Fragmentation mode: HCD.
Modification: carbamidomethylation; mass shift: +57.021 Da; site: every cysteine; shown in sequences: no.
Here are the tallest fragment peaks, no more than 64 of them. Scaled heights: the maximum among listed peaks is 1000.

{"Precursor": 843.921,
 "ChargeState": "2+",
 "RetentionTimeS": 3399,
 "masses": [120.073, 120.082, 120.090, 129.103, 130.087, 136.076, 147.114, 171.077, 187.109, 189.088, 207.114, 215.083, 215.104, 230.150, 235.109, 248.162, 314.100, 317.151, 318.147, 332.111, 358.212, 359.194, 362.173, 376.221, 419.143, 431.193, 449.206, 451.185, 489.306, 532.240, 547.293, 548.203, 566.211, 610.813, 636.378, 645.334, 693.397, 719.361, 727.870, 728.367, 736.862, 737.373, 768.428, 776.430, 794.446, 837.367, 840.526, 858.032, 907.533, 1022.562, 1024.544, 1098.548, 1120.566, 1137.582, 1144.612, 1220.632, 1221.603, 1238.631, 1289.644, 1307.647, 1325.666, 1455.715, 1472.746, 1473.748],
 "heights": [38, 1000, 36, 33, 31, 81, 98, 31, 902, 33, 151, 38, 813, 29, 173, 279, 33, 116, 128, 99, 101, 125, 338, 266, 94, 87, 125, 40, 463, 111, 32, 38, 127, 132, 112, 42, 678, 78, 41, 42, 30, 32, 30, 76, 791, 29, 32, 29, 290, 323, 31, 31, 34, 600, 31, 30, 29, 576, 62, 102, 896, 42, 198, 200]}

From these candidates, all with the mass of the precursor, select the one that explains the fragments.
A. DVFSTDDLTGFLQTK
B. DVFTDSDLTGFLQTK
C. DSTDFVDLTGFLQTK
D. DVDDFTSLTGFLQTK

Option A, DVFSTDDLTGFLQTK. Counting the matched b and y ions gives 16 for A, 14 for B, 11 for C and 11 for D.

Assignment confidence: 99%
Assigned peaks: 147.114 (y1 +K), 248.162 (y2 +T), 376.221 (y3 +Q), 489.306 (y4 +L), 636.378 (y5 +F), 693.397 (y6 +G), 794.446 (y7 +T), 907.533 (y8 +L), 1022.562 (y9 +D), 1137.582 (y10 +D), 1238.631 (y11 +T), 1325.666 (y12 +S), 1472.746 (y13 +F), 215.104 (b2 +DV), 362.173 (b3 +F), 449.206 (b4 +S), 129.103 (y1-H2O), 130.087 (y1-NH3), 230.150 (y2-H2O), 358.212 (y3-H2O), 359.194 (y3-NH3), 776.430 (y7-H2O), 1120.566 (y10-NH3), 1220.632 (y11-H2O), 1221.603 (y11-NH3), 610.813 (y11-H2O^2), 1307.647 (y12-H2O), 1455.715 (y13-NH3), 727.870 (y13-H2O^2), 431.193 (b4-H2O), 532.240 (b5-H2O), 187.109 (a2), 171.077 (internal-ST-H2O), 189.088 (internal-ST), 207.114 (internal-FS-CO), 235.109 (internal-FS), 314.100 (internal-TDD-H2O), 332.111 (internal-TDD), 419.143 (internal-STDD), 451.185 (internal-FSTD), 120.082 (Imm-F), 728.367 (y13-H2O^2 isotope), 1473.748 (y13 isotope)